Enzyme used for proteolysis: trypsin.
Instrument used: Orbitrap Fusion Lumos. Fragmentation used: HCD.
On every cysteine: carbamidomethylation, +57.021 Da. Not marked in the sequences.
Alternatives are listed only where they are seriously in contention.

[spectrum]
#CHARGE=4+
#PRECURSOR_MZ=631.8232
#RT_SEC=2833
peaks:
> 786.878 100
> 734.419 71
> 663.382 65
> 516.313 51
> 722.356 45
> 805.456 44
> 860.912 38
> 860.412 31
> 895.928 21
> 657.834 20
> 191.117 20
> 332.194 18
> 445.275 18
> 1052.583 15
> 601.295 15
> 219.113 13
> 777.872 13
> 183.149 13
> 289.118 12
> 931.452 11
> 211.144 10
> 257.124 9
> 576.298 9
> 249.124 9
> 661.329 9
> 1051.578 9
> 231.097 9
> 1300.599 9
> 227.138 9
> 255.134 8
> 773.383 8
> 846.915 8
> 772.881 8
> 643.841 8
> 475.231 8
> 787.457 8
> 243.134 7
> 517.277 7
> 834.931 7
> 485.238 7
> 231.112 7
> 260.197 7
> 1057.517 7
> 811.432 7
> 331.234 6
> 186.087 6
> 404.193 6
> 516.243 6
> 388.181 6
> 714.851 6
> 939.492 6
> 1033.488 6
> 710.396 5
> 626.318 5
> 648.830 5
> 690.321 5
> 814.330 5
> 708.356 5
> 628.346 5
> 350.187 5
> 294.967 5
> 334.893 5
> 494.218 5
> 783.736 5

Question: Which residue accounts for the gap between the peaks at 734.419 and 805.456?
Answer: The gap comes to 71.037. The residue that fits is alanine (A), residue mass 71.037.

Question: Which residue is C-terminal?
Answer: Lysine (K).

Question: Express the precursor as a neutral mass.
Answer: The value is 2523.264 Da, the product of (m/z − 1.00728) and 4.

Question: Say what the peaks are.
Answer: 260.197 (y2); 331.234 (y3); 445.275 (y4); 516.313 (y5); 663.382 (y6); 332.194 (y6++); 734.419 (y7); 805.456 (y8); 388.181 (b4); 516.243 (b5); 601.295 (b11++); 657.834 (b12++); 722.356 (b13++); 786.878 (b14++); 860.412 (b15++); 895.928 (b16++); 931.452 (b17++); 648.830 (b12-H2O++); 777.872 (b14-H2O++); 186.087 (int(AN)); 191.117 (int(FA-CO)); 219.113 (int(FA)); 243.134 (int(IE)); 257.124 (int(ANA)); 404.193 (int(AFAN)); 860.912 (b15++ iso1)

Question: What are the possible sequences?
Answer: GSKDQTGERIELEEFAAFANALK
Match probability: 0.99

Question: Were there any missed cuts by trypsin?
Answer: Cleavage did not occur after K3 and R9; the total is 2.

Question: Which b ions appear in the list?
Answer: b4, b5, b11, b12, b13, b14, b15, b16 and b17.

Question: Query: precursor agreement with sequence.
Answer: theoretical_mz=631.8224; error=+1.3 ppm.

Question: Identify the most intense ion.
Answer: The peak at m/z 786.878 belongs to b14++, i.e. the first 14 residues (GSKDQTGERIELEE), charge 2+.